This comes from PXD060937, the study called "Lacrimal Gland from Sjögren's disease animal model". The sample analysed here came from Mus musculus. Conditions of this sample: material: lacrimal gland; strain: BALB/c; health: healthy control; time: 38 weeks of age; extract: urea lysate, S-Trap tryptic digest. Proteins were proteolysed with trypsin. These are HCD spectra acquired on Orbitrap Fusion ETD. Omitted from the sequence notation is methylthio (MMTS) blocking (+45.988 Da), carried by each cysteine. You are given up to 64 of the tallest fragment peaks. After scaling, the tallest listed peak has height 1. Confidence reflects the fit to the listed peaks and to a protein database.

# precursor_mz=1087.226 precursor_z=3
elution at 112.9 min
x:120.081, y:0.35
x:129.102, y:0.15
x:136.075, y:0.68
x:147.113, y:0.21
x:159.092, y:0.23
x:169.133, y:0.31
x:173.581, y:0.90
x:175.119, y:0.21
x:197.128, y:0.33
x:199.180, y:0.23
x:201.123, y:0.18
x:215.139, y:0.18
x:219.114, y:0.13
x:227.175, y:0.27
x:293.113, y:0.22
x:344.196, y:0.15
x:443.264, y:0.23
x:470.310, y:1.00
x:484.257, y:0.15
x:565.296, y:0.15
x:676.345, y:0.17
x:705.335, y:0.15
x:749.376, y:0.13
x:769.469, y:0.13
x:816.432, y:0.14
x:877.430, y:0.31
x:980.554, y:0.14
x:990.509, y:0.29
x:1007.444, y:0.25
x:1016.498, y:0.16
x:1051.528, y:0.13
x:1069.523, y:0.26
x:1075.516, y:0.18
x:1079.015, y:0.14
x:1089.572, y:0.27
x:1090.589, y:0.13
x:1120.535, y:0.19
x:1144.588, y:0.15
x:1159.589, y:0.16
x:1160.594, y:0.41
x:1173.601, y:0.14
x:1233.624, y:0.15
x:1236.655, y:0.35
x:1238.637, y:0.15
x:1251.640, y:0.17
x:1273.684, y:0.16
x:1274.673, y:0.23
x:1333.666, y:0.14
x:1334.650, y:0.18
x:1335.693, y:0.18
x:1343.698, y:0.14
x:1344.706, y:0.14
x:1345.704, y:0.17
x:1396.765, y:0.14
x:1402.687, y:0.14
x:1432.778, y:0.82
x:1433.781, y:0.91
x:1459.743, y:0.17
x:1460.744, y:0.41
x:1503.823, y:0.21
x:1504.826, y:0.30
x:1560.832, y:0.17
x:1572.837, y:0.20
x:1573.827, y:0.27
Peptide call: IITESLNTSQYTYEIAPVFVLMEEEVLK (good, 90%)
PTMs: none | Share of listed intensity explained: 37% | Protein: Cysteine sulfinic acid decarboxylase (Csad, Q9DBE0) | Position in protein: 106-133 | Species: Mus musculus | Precursor neutral mass: 3258.656 Da | Order not fixed by the main ion series: T3-I15, P17-V18, M22-L27
Identified fragments: 1433.78 [y12 iso1], 1432.78 [y12], 136.08 [Y immonium], 120.08 [F immonium], 1236.66 [y10], 877.43 [y7], 1504.83 [y13 iso1], 990.51 [y8], 227.18 [b2], 1089.57 [y9], 443.26 [int. PVFV], 199.18 [a2], 147.11 [y1], 1503.82 [y13], 1334.65 [b12-NH3], 344.20 [int. PVF], 129.10 [y1-H2O], 1333.67 [b12-H2O]